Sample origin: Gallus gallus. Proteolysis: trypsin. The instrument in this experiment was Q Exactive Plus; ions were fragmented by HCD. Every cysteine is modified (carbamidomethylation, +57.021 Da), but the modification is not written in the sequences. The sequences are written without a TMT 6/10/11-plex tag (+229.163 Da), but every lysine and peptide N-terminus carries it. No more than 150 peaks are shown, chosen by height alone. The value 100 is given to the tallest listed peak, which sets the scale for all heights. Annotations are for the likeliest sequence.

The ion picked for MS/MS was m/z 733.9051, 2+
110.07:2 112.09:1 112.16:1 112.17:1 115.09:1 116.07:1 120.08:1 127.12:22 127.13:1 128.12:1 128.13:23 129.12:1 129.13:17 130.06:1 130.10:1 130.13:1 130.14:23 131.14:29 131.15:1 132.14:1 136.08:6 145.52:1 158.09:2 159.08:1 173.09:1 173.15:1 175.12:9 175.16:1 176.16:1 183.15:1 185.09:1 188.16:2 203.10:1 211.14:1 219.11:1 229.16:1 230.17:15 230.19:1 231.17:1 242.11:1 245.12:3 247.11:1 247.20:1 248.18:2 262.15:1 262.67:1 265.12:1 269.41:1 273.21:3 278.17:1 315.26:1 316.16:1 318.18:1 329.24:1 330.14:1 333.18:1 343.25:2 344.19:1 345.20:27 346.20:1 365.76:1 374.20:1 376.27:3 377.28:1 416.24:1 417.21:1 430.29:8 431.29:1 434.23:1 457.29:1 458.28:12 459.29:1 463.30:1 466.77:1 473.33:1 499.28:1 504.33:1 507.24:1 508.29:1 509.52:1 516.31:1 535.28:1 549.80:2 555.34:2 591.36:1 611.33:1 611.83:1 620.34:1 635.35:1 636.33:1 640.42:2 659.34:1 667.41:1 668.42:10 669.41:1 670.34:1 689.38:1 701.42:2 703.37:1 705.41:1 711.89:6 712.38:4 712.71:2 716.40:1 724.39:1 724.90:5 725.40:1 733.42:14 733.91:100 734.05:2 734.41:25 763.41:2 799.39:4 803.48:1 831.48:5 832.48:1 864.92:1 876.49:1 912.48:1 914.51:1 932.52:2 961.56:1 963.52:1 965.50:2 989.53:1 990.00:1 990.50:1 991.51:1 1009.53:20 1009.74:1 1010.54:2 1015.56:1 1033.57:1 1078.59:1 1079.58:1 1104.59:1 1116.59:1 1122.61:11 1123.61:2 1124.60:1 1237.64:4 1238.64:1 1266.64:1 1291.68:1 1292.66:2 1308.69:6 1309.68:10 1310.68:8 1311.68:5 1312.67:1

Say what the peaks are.
175.12 = y1+ +R, 262.15 = y2+ +S, 333.18 = y3+ +A, 434.23 = y4+ +T, 535.28 = y5+ +T, 636.33 = y6+ +T, 799.39 = y7+ +Y, 912.48 = y8+ +I, 1009.53 = y9+ +P, 1122.61 = y10+ +L, 345.20 = b1+ +D, 458.28 = b2+ +L, 555.34 = b3+ +P, 668.42 = b4+ +I, 831.48 = b5+ +Y, 932.52 = b6+ +T, 1033.57 = b7+ +T, 158.09 = y1-NH3+, 245.12 = y2-NH3+, 316.16 = y3-NH3+, 417.21 = y4-NH3+, 914.51 = b6-H2O+, 1015.56 = b7-H2O+, 430.29 = a2+, 640.42 = a4+, 803.48 = a5+, 724.90 = precursor-H2O++, 733.91 = precursor++, 159.08 = int(AS), 173.09 = int(TA), 183.15 = int(LP-CO), 185.09 = int(TT-H2O), 203.10 = int(TT), 211.14 = int(LP), 247.11 = int(YT-H2O), 265.12 = int(YT), 374.20 = int(PIY), 112.09 = immonium R-NH3, 136.08 = immonium Y, 230.17 = intact tag, 127.12 = reporter ion, 127.13 = reporter ion, 128.12 = reporter ion, 128.13 = reporter ion, 129.13 = reporter ion, 130.13 = reporter ion, 130.14 = reporter ion, 131.14 = reporter ion, 131.15 = reporter ion, 132.14 = reporter ion isotope, 231.17 = intact tag isotope, 346.20 = b1+ isotope, 431.29 = a2+ isotope, 459.29 = b2+ isotope, 669.41 = b4+ isotope, 725.40 = precursor-H2O++ isotope, 734.41 = precursor++ isotope, 832.48 = b5+ isotope, 1123.61 = y10+ isotope, 1124.60 = y10+ 2nd isotope

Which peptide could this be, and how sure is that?
DLPIYTTTASR - 99%

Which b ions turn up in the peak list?
b1, b2, b3, b4, b5, b6 and b7.

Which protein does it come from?
Palmitoyltransferase (ZDHHC20, A0A8V0XNT3), residues 110 to 120.

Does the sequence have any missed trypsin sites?
No missed sites.

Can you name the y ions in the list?
y1, y2, y3, y4, y5, y6, y7, y8, y9 and y10.